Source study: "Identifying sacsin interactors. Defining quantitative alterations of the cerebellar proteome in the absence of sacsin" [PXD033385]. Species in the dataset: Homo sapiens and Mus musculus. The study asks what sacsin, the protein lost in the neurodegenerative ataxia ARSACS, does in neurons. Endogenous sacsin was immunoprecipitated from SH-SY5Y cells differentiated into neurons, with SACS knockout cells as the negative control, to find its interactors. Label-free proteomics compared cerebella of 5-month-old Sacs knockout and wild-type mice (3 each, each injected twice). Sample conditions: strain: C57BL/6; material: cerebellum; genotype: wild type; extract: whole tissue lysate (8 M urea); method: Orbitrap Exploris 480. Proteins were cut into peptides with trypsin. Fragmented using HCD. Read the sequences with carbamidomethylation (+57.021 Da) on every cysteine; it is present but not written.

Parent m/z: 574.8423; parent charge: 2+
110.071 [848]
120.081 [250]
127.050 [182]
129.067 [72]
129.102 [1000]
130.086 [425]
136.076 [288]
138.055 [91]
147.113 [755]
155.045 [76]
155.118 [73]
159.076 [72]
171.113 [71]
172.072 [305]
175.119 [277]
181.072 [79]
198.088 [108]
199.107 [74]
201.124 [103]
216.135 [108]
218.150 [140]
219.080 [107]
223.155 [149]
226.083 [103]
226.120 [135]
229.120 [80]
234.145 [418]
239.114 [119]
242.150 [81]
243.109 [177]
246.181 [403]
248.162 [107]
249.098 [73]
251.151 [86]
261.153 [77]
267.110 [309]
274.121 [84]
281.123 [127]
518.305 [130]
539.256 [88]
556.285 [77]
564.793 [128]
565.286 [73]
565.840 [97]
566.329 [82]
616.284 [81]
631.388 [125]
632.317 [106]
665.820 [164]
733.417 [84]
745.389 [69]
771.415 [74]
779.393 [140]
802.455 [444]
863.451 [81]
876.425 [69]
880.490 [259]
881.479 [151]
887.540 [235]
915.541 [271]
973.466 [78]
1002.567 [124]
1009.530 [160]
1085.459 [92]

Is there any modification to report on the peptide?
No reportable modification.

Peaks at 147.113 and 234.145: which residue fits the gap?
Gap: 87.032 | Match: serine (S) | Residue mass: 87.032

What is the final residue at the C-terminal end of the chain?
Lysine, written K.

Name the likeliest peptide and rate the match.
  RTLFINGISK	99%

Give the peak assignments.
147.113 y1 +K
234.145 y2 +S
518.305 b4
631.388 b5 +I
802.455 b7 +NG
915.541 b8 +I
1002.567 b9 +S
129.102 y1-H2O
130.086 y1-NH3
216.135 y2-H2O
887.540 a8
565.840 prec-H2O++
566.329 prec-NH3++
120.081 imm F